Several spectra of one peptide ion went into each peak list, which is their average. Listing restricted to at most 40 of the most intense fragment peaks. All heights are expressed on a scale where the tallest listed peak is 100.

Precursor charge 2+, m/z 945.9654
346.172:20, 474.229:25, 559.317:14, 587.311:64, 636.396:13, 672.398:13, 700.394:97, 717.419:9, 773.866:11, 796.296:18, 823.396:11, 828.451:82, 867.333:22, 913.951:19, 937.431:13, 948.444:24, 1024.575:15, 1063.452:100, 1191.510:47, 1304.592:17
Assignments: y6 at 796.296 | y7 at 867.333 | y9 at 1063.452 | y10 at 1191.510 | y11 at 1304.592 | b3 at 346.172 | b4 at 474.229 | b5 at 587.311 | b6 at 700.394 | b7 at 828.451 | b9 at 1024.575 | b6-CH4SO at 636.396 | a5 at 559.317 | a6 at 672.398 | prec-CH4SO^2+ at 913.951 | prec-NH3^2+ at 937.431
Sequences that fit: {"M[Oxidation]VVQLIQPVAC[Carbamidomethyl]EQGM[Oxidation]R": "90%"}
PTMs: oxidation on M1, carbamidomethylation on C11 and oxidation on M15
Elemental formula: C78H135N23O25S3
Explained intensity: 91%
Bond coverage: 7 of 15

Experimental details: The material is from Zea mays. Fragmentation technique: CID.